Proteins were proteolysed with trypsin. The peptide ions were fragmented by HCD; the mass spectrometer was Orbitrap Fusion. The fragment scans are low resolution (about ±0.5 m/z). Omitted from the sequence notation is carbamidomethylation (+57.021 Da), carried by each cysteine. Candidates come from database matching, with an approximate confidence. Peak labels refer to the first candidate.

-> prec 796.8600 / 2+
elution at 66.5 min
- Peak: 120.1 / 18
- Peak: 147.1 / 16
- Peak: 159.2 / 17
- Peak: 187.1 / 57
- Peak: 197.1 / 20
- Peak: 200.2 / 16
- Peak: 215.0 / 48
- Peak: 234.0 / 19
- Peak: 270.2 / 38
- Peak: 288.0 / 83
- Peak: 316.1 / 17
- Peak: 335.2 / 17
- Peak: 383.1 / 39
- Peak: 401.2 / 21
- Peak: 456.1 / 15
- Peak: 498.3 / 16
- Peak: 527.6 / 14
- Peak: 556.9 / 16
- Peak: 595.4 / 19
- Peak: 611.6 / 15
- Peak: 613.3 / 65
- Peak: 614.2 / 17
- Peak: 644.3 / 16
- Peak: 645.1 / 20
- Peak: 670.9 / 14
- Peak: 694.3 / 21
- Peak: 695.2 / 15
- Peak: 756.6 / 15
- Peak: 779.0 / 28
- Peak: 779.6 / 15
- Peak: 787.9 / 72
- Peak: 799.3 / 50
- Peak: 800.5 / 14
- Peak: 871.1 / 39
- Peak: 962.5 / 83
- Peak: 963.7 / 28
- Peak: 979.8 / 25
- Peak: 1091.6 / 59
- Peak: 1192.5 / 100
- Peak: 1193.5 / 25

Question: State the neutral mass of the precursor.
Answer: Taking the proton mass 1.00728 off the m/z and then multiplying by 2 gives 1591.705 Da.

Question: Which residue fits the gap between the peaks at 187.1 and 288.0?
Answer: The gap is 100.9, which matches threonine (T), residue mass 101.0.

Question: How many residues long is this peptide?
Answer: The peptide has 13 residues.

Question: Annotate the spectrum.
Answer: y1 = 147.1 | y2 = 234.0 | y3 = 335.2 | y4 = 498.3 | y5 = 613.3 | y6 = 799.3 | y7 = 962.5 | y8 = 1091.6 | y9 = 1192.5 | b2 = 187.1 | b3 = 288.0 | b4 = 401.2 | y10-H2O^2+ = 644.3 | b3-H2O = 270.2 | precursor-H2O^2+ = 787.9 | immonium W = 159.2 | y5 isotope = 614.2 | y6 isotope = 800.5 | y7 isotope = 963.7 | y9 isotope = 1193.5

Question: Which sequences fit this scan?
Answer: GETLTEYWDYTSK
Conf.: secure, 99%